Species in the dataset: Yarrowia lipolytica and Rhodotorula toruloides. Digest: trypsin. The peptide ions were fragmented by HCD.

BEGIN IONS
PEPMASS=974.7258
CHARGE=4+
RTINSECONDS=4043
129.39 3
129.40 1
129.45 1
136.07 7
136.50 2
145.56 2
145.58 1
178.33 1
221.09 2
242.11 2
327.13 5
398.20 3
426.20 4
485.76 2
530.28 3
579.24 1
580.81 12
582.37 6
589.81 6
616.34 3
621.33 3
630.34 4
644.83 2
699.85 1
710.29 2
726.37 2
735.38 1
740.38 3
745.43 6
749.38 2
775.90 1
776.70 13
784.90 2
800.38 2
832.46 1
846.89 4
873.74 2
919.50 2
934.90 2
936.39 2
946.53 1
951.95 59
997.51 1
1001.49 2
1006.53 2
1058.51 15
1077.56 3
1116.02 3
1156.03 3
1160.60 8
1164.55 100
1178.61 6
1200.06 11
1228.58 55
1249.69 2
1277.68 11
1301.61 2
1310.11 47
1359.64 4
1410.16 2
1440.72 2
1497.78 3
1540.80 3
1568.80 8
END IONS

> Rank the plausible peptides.
VRNLVYSSSATVYGAPDNVPISESSPLRPESC[+125.0477]YGR
Probability correct: 0.99
Alternative assignments: none found

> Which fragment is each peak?
| m/z | ion |
|---|---|
| 136.07 | imm. Y |
| 221.09 | int. YG |
| 327.13 | int. PDN |
| 426.20 | int. PDNV |
| 530.28 | b10-H2O^2 |
| 580.81 | b11-H2O^2 |
| 582.37 | b5 |
| 589.81 | b11^2 |
| 630.34 | b12-H2O^2 |
| 710.29 | y5 |
| 740.38 | b14-H2O^2 |
| 745.43 | b6 |
| 749.38 | b14^2 |
| 775.90 | b15-H2O^2 |
| 776.70 | y20^3 |
| 784.90 | b15^2 |
| 800.38 | y21^3 |
| 832.46 | b7 |
| 846.89 | y14^2 |
| 873.74 | y23^3 |
| 919.50 | b8 |
| 936.39 | y7 |
| 951.95 | y16^2 |
| 997.51 | b19^2 |
| 1001.49 | y17^2 |
| 1006.53 | b9 |
| 1058.51 | y18^2 |
| 1077.56 | b10 |
| 1116.02 | y19^2 |
| 1156.03 | y20-NH3^2 |
| 1160.60 | b11-H2O |
| 1164.55 | y20^2 |
| 1178.61 | b11 |
| 1200.06 | y21^2 |
| 1228.58 | y22^2 |
| 1249.69 | a12 |
| 1277.68 | b12 |
| 1310.11 | y23^2 |
| 1359.64 | y24^2 |
| 1410.16 | y25^2 |
| 1497.78 | b14 |
| 1540.80 | a15 |
| 1568.80 | b15 |

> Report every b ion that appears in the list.
b5, b6, b7, b8, b9, b10, b11, b12, b14, b15 and b19.

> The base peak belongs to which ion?
m/z 1164.55 is due to y20^2, that is, the last 20 residues (PDNVPISESSPLRPESCYGR), charge 2+.

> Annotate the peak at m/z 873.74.
What appears at m/z 873.74 is y23^3, namely the last 23 residues (YGAPDNVPISESSPLRPESCYGR), charge 3+.

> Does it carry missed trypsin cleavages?
1 missed: after R2.